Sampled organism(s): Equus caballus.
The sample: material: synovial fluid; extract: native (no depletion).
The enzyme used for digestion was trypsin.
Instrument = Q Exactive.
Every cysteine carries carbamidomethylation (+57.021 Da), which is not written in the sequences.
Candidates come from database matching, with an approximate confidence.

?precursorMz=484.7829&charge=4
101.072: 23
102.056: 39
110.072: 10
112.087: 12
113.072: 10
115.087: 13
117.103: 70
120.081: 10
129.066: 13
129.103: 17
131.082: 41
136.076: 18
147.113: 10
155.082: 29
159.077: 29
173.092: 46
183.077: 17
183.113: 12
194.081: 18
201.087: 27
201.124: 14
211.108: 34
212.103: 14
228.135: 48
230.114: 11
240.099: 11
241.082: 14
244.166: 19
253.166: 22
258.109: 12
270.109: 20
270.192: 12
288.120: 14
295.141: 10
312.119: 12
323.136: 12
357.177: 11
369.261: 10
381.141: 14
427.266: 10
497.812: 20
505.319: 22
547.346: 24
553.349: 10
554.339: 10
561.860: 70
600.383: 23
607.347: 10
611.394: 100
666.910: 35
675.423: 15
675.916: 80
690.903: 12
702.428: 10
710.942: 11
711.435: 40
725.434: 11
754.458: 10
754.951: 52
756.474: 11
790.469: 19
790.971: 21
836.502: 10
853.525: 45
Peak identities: 147.113 = y1, 244.166 = y2, 600.383 = y5, 756.474 = y7, 853.525 = y8, 427.266 = y8²⁺, 505.319 = y9²⁺, 561.860 = y10²⁺, 611.394 = y11²⁺, 675.916 = y12²⁺, 711.435 = y13²⁺, 754.951 = y14²⁺, 790.469 = y15²⁺, 228.135 = b2, 357.177 = b3, 129.103 = y1-H2O, 836.502 = y8-NH3, 553.349 = y10-NH3²⁺, 666.910 = y12-H2O²⁺, 702.428 = y13-H2O²⁺, 211.108 = b2-NH3, 131.082 = internal AS-CO, 155.082 = internal PG, 159.077 = internal AS, 173.092 = internal EA-CO, 183.077 = internal EA-H2O, 183.113 = internal SL-H2O, 201.087 = internal EA, 201.124 = internal SL, 212.103 = internal ASA-H2O, 230.114 = internal ASA, 240.099 = internal QE-H2O, 258.109 = internal QE, 270.109 = internal EAS-H2O, 270.192 = internal LR, 288.120 = internal EAS, 369.261 = internal VLR, 101.072 = immonium Q, 102.056 = immonium E, 112.087 = immonium R-NH3, 790.971 = y15²⁺ iso1
Rank 1: VQEASAQ[Deamidated]VLRPGVSLRPK (prob. 95%)
PTMs: deamidation on Q7; Calculated monoisotopic mass: 1935.0902 Da; Error: +6.4 ppm; Share of listed intensity explained: 75%; Cleavages seen: 13 of 17; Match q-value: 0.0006; Protein match: Alpha-1-B glycoprotein (A1BG, F6VJR6); Order taken from the database: V1-Q2, G12-V13, S14-R16